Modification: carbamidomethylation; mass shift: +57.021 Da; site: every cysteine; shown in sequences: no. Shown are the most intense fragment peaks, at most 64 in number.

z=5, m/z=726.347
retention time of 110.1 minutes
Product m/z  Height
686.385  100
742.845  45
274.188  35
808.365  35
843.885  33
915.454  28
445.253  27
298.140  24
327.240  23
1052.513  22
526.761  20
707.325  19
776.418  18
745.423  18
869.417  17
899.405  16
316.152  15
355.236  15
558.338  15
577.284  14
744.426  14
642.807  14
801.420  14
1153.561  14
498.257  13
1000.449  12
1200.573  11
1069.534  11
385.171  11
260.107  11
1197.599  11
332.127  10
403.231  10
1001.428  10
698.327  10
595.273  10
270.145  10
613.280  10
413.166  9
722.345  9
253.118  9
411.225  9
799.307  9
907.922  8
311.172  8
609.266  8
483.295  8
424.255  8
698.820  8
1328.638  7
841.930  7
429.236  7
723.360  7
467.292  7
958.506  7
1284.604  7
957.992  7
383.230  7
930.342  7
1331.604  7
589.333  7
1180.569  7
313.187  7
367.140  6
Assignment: VAAIQSIFISHPTGEMMQAMAEMTHNDPSVEVR [0.99]
Mods: none | Monoisotopic mass: 3626.6990 Da | Backbone bonds with an ion: 18 of 32 | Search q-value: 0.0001 | Measured neutral mass: 3626.699 Da | Order not fixed by the main ion series: V1-I4, S6-E15, S29-V30, V32-R33
Peaks accounted for: int MQ (260.11), y2 (274.19), int SVE-H2O (298.14), int AIQ (313.19), int SVE (316.15), a4 (327.24), int MAE (332.13), b4 (355.24), int HND (367.14), int PTGE (385.17), y3 (403.23), b5 (483.30), y9++ (526.76), y10++ (577.28), y5 (589.33), y11++ (642.81), y6 (686.39), y12-H2O++ (698.33), y12-NH3++ (698.82), y12++ (707.33), y13++ (742.85), b15++ (776.42), y7 (801.42), y14++ (808.37), b16++ (841.93), y15++ (843.89), y16-NH3++ (899.41), y16++ (907.92), y8 (915.45), y9 (1052.51), y10 (1153.56), y11 (1284.60)

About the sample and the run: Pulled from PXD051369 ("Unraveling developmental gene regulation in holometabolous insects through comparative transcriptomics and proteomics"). The biological material was derived from Bombyx mori. Recorded for this sample: material: whole animal; time: egg, freshly laid (white); stage: egg. Peptides were generated by digestion with trypsin. Spectra were recorded on Orbitrap Exploris 480 using HCD fragmentation.